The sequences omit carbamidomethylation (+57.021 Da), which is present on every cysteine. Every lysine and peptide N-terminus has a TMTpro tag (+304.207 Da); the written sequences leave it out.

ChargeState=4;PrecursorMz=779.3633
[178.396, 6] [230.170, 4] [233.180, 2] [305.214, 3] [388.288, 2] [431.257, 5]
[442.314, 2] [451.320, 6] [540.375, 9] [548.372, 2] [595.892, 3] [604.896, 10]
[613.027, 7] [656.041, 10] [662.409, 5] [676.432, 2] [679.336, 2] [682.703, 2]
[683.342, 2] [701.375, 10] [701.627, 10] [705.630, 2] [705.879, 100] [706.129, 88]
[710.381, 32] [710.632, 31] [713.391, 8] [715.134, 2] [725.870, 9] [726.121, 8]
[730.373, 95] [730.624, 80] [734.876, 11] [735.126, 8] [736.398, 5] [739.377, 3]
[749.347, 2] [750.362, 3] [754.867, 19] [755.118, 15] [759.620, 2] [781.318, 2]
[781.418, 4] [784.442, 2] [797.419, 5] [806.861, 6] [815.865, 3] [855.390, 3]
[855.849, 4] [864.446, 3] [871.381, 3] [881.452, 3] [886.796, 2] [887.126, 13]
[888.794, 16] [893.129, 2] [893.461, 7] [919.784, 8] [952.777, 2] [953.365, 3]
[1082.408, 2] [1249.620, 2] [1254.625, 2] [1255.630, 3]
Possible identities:
1) GS(ph)GGS(ph)S(ph)GDELREDDEPVKK | 0.85
2) other | 0.15
PTMs: phosphorylation on S2, phosphorylation on S5 and phosphorylation on S6; Elemental formula: C102[13C]21H206N27[15N]6O53P3; Theoretical neutral mass: 3113.4178 Da; Mass error: +2.0 ppm; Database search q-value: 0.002; Protein match: Hepatoma-derived growth factor-related protein 2 (HDGFL2, Q7Z4V5); Residues: 365-383; Protein's organism: Homo sapiens; Order taken from the database: G1-S6, G7-D8, L10-R11, E12-D13, P16-V17
Fragment annotation: {"305.214": "intact tag", "431.257": "b2-H3PO4+", "442.314": "y2++", "451.320": "y1+", "540.375": "y4++", "595.892": "y5-H2O++", "604.896": "y5++", "613.027": "y10+++", "656.041": "y11+++", "662.409": "y6++", "713.391": "y13+++", "754.867": "prec-H3PO4++++", "755.118": "prec-H3PO4++++ M+1", "784.442": "y8++"}

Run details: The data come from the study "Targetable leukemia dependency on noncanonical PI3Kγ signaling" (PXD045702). The material is from Homo sapiens. Sample conditions: extract: phosphopeptide enrichment (Fe-NTA). Digestion of the proteins employed trypsin. Spectra were acquired by HCD fragmentation; the instrument was Orbitrap Fusion Lumos.